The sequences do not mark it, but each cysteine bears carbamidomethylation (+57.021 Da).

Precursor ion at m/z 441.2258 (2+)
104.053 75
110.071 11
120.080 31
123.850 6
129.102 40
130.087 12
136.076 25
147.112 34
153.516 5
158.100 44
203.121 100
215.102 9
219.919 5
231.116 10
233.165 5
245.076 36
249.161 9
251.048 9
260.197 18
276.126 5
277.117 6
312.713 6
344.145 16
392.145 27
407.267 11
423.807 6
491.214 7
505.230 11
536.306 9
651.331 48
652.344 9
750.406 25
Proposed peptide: MVDEFLK 99%
Mods: none
Elemental formula: C40H64N8O12S
Theoretical neutral mass: 880.4364 Da
Error: +0.7 ppm
Share of listed intensity explained: 78%
Cleavages seen: 6 of 6
Matched peaks: 147.11: y1; 260.20: y2; 407.27: y3; 536.31: y4; 651.33: y5; 750.41: y6; 231.12: b2; 129.10: y1-H2O; 130.09: y1-NH3; 203.12: a2; 215.10: internal-VD; 245.08: internal-DE; 277.12: internal-EF; 344.15: internal-VDE; 392.15: internal-DEF; 491.21: internal-VDEF; 505.23: internal-DEFL; 104.05: imm(M); 120.08: imm(F)

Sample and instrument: Sample details: organism: Plasmodium falciparum. Peptides were generated by digestion with trypsin. Note that fragmentation was by HCD.